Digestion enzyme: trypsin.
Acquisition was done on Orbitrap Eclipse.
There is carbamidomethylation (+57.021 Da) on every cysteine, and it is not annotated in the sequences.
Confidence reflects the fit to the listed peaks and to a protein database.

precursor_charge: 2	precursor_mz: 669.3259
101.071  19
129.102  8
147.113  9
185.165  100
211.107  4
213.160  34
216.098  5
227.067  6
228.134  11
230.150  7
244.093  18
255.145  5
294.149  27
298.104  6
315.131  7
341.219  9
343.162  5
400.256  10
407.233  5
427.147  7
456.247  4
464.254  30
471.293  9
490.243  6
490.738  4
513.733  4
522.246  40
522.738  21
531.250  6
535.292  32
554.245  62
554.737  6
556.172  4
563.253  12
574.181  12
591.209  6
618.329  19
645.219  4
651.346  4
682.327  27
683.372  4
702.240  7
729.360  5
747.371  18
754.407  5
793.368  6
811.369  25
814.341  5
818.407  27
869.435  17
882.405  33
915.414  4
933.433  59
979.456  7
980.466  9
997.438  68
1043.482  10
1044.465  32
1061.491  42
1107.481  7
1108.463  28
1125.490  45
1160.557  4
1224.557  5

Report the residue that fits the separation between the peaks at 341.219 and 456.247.
Delta = 115.028; match: aspartate (D) (residue mass 115.027).

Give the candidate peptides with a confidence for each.
LVQDAEM(ox)AGIM(ox)K, 99%

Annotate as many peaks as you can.
101.07 -> imm. Q, 129.10 -> y1-H2O, 147.11 -> y1, 185.17 -> a2, 213.16 -> b2, 216.10 -> internal QD-CO, 228.13 -> internal VQ, 230.15 -> y2-CH4SO, 244.09 -> internal QD, 294.15 -> y2, 315.13 -> internal QDA, 341.22 -> b3, 343.16 -> internal VQD, 400.26 -> y4-CH4SO, 407.23 -> y3, 456.25 -> b4, 464.25 -> y4, 471.29 -> y5-CH4SO, 531.25 -> y10-CH4SO^2+, 535.29 -> y5, 554.25 -> y10-H2O^2+, 554.74 -> y10-NH3^2+, 563.25 -> y10^2+, 618.33 -> y6-CH4SO, 682.33 -> y6, 747.37 -> y7-CH4SO, 811.37 -> y7, 818.41 -> y8-CH4SO, 882.41 -> y8, 933.43 -> y9-CH4SO, 997.44 -> y9, 1061.49 -> y10-CH4SO, 1107.48 -> y10-H2O, 1108.46 -> y10-NH3, 1125.49 -> y10, 1160.56 -> y11-CH4SO, 1224.56 -> y11